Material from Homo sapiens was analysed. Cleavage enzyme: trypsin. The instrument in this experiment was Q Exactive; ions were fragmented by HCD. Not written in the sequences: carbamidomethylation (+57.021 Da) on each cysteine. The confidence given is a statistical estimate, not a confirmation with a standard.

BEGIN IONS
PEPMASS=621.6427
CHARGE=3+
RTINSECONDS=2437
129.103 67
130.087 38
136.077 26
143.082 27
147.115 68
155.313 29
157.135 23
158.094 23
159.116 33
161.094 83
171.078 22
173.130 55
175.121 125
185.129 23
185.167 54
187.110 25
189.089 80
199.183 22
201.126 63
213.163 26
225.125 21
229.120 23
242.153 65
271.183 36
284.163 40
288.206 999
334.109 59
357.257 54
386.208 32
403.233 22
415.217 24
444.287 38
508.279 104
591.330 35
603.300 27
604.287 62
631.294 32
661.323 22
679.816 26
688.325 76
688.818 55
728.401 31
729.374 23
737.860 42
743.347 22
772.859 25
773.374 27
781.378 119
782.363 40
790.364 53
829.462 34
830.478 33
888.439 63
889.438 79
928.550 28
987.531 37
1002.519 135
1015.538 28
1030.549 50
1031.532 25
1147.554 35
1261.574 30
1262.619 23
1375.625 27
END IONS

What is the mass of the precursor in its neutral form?
With 1.00728 as the proton mass, (m/z − 1.00728) × 3 = 1861.906 Da.

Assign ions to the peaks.
147.115 -> y1, 357.257 -> y3, 444.287 -> y4, 888.439 -> y7, 987.531 -> y8, 1147.554 -> y9, 1261.574 -> y10, 631.294 -> y10++, 1375.625 -> y11, 688.325 -> y11++, 737.860 -> y12++, 781.378 -> y13++, 189.089 -> b2, 129.103 -> y1-H2O, 130.087 -> y1-NH3, 679.816 -> y11-NH3++, 772.859 -> y13-NH3++, 171.078 -> b2-H2O, 284.163 -> b3-H2O, 161.094 -> a2

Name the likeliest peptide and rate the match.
{"TSISVNNCVCHFSPLK": "very high, 99%"}

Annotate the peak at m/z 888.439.
m/z 888.439, ion y7, the last 7 residues (CHFSPLK), charge 1+.

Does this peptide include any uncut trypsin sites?
No missed sites.